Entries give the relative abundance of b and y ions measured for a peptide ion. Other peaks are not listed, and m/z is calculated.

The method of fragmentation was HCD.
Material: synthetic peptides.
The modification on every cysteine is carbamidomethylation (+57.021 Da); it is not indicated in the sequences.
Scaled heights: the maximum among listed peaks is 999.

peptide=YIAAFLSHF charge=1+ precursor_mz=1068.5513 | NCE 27
277.155	97	b2
303.145	827	y2
348.192	171	b3
390.177	999	y3
419.229	327	b4
503.261	475	y4
566.297	419	b5
650.330	362	y5
679.381	230	b6
721.367	401	y6
766.413	234	b7
792.404	395	y7
903.472	489	b8

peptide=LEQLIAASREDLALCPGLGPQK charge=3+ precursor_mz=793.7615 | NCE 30
147.113	84	y1
243.134	253	b2
348.706	80	y7 2+
371.193	484	b3
372.224	52	y3
429.246	209	y4
484.277	262	b4
520.781	42	y10 2+
597.361	54	b5
599.351	65	y6
613.822	58	b11 2+
668.398	52	b6
696.404	684	y7
777.409	61	y14 2+
820.925	166	y15 2+
856.435	578	y8
856.443	578	y16 2+
891.962	999	y17 2+
948.504	628	y18 2+
969.519	142	y9
1005.046	423	y19 2+
1040.556	196	y10
1069.075	338	y20 2+
1133.597	81	y21 2+
1226.638	66	b11
1410.759	92	b13

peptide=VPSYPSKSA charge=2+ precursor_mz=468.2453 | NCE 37
177.087	197	y2
197.128	123	b2
245.137	36	y5 2+
284.160	52	b3
305.182	220	y3
326.669	19	y6 2+
392.214	98	y4
418.711	230	y8 2+
447.224	18	b4
489.267	999	y5
631.309	6	b6
652.330	300	y6
739.362	250	y7
759.404	6	b7
836.415	75	y8

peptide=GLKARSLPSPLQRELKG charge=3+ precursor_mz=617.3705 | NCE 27
171.113	266	b2
204.134	408	y2
317.218	291	y3
363.735	200	b7 2+
412.261	294	b8 2+
455.777	579	b9 2+
470.782	999	y8 2+
504.303	373	b10 2+
560.846	141	b11 2+
562.825	367	y10 2+
726.462	479	b7
730.421	353	y6
767.447	807	b14 2+
776.452	514	y14 2+
823.989	735	b15 2+
840.499	390	y15 2+
843.505	241	y7
910.547	428	b9
940.557	652	y8
1027.589	208	y9

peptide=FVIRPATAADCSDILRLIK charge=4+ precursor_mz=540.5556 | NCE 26
147.113	39	y1
247.144	98	b2
428.756	20	b8 2+
479.308	14	y8 2+
492.601	14	y13 3+
559.324	24	y9 2+
600.665	34	y16 3+
616.837	66	y10 2+
634.008	26	b17 3+
638.359	999	y17 3+
652.356	56	y11 2+
671.382	145	y18 3+
684.419	43	b6
687.874	46	y12 2+
785.467	23	b7
822.443	20	y15 2+
856.504	12	b8
950.509	16	b17 2+

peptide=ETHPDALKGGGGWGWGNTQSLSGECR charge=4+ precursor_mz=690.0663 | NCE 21
175.119	73	y1
335.150	69	y2
361.169	96	y6 2+
368.156	72	b3
404.685	89	y7 2+
519.238	129	y9 2+
521.214	539	y4
607.948	476	b18 3+
608.246	999	y5
653.812	92	b13 2+
665.303	129	y19 3+
679.645	387	b20 3+
721.330	367	y6
746.351	229	b22 3+
775.363	232	b15 2+
803.873	100	b16 2+
808.362	686	y7
808.372	686	b24 3+
860.895	334	b17 2+
911.419	187	b18 2+
936.420	125	y8
975.448	142	b19 2+
1018.964	179	b20 2+

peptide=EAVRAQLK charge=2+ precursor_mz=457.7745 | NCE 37
147.113	890	y1
260.197	124	y2
393.253	65	y7 2+
456.257	82	b4
527.294	287	b5
615.394	66	y5
655.352	999	b6
714.462	216	y6
768.436	277	b7

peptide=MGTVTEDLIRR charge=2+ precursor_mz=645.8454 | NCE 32
175.119	999	y1
189.069	234	b2
290.117	647	b3
331.220	56	y2
336.711	190	y5 2+
389.185	89	b4
401.233	56	y6 2+
444.304	43	y3
451.756	197	y7 2+
490.233	44	b5
501.291	201	y8 2+
551.814	316	y9 2+
557.388	732	y4
558.790	25	b10 2+
580.325	394	y10 2+
619.276	20	b6
672.415	249	y5
734.303	223	b7
801.458	83	y6
847.387	19	b8
902.505	300	y7
1001.574	44	y8
1102.621	24	y9
1116.572	352	b10
1159.643	38	y10

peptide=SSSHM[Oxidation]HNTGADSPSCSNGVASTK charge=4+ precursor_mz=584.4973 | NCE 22
147.113	59	y1
248.160	64	y2
335.193	146	y3
338.685	73	y7 2+
382.201	90	y8 2+
399.153	28	b7 2+
406.230	400	y4
442.511	83	b13 3+
449.677	37	b8 2+
462.216	207	y9 2+
471.521	259	b14 3+
505.298	125	y5
513.707	31	b10 2+
553.876	45	b16 3+
554.259	164	y11 2+
562.320	594	y6
571.220	250	b11 2+
610.897	223	b18 3+
614.736	999	b12 2+
663.262	50	b13 2+
706.778	444	b14 2+
763.394	482	y8
786.794	122	b15 2+
830.310	45	b16 2+
915.842	83	b18 2+
923.425	193	y9

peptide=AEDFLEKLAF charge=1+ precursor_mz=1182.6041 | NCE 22
478.302	145	y4
576.266	89	b5
705.309	199	b6
833.404	179	b7
867.497	43	y7
946.488	999	b8
1017.525	899	b9

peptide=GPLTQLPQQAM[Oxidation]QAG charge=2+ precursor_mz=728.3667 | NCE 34
147.076	131	y2
155.081	999	b2
268.166	615	b3
275.135	262	y3
369.213	411	b4
422.170	271	y4
497.272	381	b5
610.356	734	b6
835.467	157	b8
846.377	629	y8
963.526	164	b9
1034.563	151	b10
1181.598	119	b11

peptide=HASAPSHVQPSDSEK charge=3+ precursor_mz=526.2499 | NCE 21
147.113	97	y1
209.103	459	b2
296.135	53	b3
331.653	27	y6 2+
344.662	503	b7 2+
363.187	289	y3
367.172	30	b4
394.196	566	b8 2+
445.217	103	y8 2+
458.225	707	b9 2+
513.746	66	y9 2+
551.257	52	b6
605.789	106	y11 2+
607.781	519	b12 2+
641.307	92	y12 2+
651.297	40	b13 2+
662.299	497	y6
684.823	999	y13 2+
688.316	104	b7
715.818	225	b14 2+
720.342	484	y14 2+
787.385	23	b8
790.358	255	y7
889.426	136	y8
915.443	19	b9

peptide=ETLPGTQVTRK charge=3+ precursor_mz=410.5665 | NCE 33
147.113	46	y1
202.634	6	y3 2+
231.098	48	b2
252.169	13	y4 2+
303.214	35	y2
316.198	27	y5 2+
366.722	75	y6 2+
395.233	164	y7 2+
404.262	215	y3
443.759	999	y8 2+
500.301	29	y9 2+
503.330	273	y4
631.389	216	y5
732.436	169	y6
789.458	473	y7
886.510	53	y8